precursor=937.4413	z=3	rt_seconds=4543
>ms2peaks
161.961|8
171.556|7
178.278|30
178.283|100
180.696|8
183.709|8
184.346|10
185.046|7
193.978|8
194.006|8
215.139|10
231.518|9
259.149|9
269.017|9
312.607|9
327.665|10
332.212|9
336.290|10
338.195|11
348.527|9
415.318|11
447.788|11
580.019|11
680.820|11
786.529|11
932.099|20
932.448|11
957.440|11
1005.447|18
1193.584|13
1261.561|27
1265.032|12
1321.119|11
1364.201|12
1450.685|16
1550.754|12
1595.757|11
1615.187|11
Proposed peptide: ELEFREELFQEVGQAFEAEHNMK - 60%
Precursor neutral mass: 2809.302 Da
Fragment ions:
m/z 1005.447: y8
m/z 1261.561: y11
m/z 680.820: y12(2+)
m/z 1193.584: b9
m/z 1450.685: b11
m/z 215.139: a2

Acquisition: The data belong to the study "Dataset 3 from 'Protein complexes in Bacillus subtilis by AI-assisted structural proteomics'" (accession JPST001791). The material is from Bacillus subtilis subsp. subtilis str. 168. Experimental condition: strain: 168; material: cells, soluble proteome; treatment: in-cell crosslinking with DSSO; extract: crosslinked peptides enriched by cation exchange and size exclusion chromatography. Digestion: trypsin. Instrument: Orbitrap Fusion Lumos.